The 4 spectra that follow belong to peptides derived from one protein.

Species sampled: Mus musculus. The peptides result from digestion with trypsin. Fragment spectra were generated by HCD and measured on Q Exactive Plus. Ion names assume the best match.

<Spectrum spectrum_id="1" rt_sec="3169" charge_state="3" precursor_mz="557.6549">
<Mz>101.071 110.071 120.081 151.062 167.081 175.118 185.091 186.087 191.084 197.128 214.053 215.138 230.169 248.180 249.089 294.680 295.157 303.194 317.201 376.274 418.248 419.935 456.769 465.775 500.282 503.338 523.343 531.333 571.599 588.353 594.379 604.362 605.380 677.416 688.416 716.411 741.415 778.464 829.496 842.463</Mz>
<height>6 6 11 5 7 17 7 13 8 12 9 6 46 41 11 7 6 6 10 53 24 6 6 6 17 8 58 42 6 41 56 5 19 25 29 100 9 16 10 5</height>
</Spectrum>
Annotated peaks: 376.274 = y1 | 523.343 = y2 | 594.379 = y3 | 741.415 = y4 | 842.463 = y5 | 317.201 = b1 | 418.248 = b2 | 531.333 = b3 | 588.353 = b4 | 716.411 = b5 | 829.496 = b6 | 677.416 = y4-CH4SO | 778.464 = y5-CH4SO | 503.338 = a3 | 688.416 = a5 | 186.087 = int(GQ) | 197.128 = int(TL-H2O) | 215.138 = int(TL) | 249.089 = int(TM[Oxidation]) | 101.071 = Imm-Q | 120.081 = Imm-F | 230.169 = whole tag
Peptide: [TMT6plex]-STLGQITM[Oxidation]AFK[TMT6plex] 99%

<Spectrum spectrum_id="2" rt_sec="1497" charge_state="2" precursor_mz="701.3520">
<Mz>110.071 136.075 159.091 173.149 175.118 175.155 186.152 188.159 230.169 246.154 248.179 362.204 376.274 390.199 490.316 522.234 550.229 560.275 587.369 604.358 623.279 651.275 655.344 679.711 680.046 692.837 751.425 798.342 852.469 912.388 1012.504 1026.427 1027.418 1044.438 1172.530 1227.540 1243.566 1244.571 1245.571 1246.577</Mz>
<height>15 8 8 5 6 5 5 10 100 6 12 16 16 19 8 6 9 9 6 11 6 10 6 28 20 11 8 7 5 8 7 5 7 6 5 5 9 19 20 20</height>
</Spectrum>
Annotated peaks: 376.274 = y1 | 490.316 = y2 | 604.358 = y3 | 751.425 = y4 | 852.469 = y5 | 1012.504 = y6 | 390.199 = b1 | 550.229 = b2 | 651.275 = b3 | 798.342 = b4 | 912.388 = b5 | 1026.427 = b6 | 362.204 = a1 | 522.234 = a2 | 623.279 = a3 | 692.837 = precursor-NH3++ | 230.169 = whole tag
Peptide: [TMT6plex]-C[Carbamidomethyl]C[Carbamidomethyl]TFNNK[TMT6plex] 99%

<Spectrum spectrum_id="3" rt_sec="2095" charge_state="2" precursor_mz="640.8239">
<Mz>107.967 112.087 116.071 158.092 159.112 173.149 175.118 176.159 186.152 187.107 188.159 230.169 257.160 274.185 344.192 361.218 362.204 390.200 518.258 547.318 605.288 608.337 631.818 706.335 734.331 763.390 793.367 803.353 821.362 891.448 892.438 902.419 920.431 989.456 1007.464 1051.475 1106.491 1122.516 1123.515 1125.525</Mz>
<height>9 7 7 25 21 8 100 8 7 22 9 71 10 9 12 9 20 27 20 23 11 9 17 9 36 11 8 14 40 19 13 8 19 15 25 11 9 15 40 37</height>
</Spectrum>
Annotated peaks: 175.118 = y1 | 274.185 = y2 | 361.218 = y3 | 547.318 = y5 | 763.390 = y7 | 891.448 = y8 | 390.200 = b1 | 518.258 = b2 | 605.288 = b3 | 734.331 = b4 | 821.362 = b5 | 920.431 = b6 | 1007.464 = b7 | 158.092 = y1-NH3 | 257.160 = y2-NH3 | 344.192 = y3-NH3 | 803.353 = b5-H2O | 902.419 = b6-H2O | 989.456 = b7-H2O | 362.204 = a1 | 706.335 = a4 | 793.367 = a5 | 892.438 = a6 | 631.818 = precursor-H2O++ | 159.112 = int(SV-CO) | 187.107 = int(SV) | 112.087 = Imm-R-NH3 | 230.169 = whole tag
Peptide: [TMT6plex]-C[Carbamidomethyl]QSESVSVR 99%

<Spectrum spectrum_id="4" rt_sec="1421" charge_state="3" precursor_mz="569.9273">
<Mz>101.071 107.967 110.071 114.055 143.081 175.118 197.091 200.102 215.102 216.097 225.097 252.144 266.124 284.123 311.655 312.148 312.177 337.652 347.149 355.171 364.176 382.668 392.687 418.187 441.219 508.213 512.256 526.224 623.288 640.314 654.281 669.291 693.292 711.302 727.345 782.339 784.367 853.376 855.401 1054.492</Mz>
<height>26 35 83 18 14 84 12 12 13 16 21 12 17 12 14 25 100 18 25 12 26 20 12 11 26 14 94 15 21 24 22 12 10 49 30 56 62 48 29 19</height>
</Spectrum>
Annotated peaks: 175.118 = y1 | 312.177 = y2 | 441.219 = y3 | 512.256 = y4 | 640.314 = y5 | 727.345 = y6 | 364.176 = y6++ | 784.367 = y7 | 392.687 = y7++ | 855.401 = y8 | 1054.492 = y11 | 114.055 = b1 | 215.102 = b2 | 526.224 = b5 | 654.281 = b6 | 711.302 = b7 | 782.339 = b8 | 853.376 = b9 | 623.288 = y5-NH3 | 311.655 = y5-H2O++ | 312.148 = y5-NH3++ | 355.171 = y6-H2O++ | 197.091 = b2-H2O | 284.123 = b3-H2O | 508.213 = b5-H2O | 693.292 = b7-H2O | 347.149 = b7-H2O++ | 382.668 = b8-H2O++ | 418.187 = b9-H2O++ | 143.081 = int(AA) | 200.102 = int(QA) | 216.097 = int(SQ) | 225.097 = int(SH) | 266.124 = int(HQ) | 101.071 = Imm-Q | 110.071 = Imm-H
Peptide: [Acetyl]-ATSSHQGAAAGSQAEHR 99%

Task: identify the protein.
GTPase IMAP family member 8 (Gimap8, Q75N62).

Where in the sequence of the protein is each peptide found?
ATSSHQGAAAGSQAEHR (2-18), CQSESVSVR (87-95), CCTFNNK (204-210), STLGQITMAFK (678-688).

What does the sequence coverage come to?
Coverage 6% (44/688 residues).